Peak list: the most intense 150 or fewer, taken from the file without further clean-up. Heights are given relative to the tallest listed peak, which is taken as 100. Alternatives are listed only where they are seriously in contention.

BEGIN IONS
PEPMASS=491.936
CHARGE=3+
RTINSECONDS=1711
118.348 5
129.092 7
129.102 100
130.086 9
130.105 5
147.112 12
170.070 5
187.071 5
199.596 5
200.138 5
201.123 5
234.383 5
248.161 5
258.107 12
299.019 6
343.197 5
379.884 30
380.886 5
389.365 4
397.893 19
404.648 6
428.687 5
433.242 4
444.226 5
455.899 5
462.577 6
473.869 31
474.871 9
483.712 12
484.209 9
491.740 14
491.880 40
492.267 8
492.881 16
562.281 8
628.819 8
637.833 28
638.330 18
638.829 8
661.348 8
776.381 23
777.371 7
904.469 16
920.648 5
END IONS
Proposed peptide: AKGEAIKDVENATK (99%)
Theoretical neutral mass: 1472.7835 Da
Matched intensity: 51%
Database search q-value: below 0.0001
Residues the ladder does not order: A1-K2, G3-I6, N11-A12
Labelled peaks: y1-H2O = 129.102, y1-NH3 = 130.086, y1-H2O iso1 = 130.105, y1 = 147.112, b2 = 200.138, y2 = 248.161, int. GEA = 258.107, int. KDV = 343.197, y4 = 433.242, y8-NH3++ = 444.226, y5 = 562.281, y12-H2O++ = 628.819, y12++ = 637.833, y12++ iso1 = 638.330, y12++ iso2 = 638.829, y6 = 661.348, y7 = 776.381, y8 = 904.469

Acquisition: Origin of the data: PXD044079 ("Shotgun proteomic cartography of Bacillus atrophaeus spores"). The material is from Bacillus atrophaeus ATCC 9372. Sample details: strain: ATCC 9372; material: spores; extract: SDS-PAGE single band, trypsin digest. The digest was prepared with trypsin. Instrument: Q Exactive HF.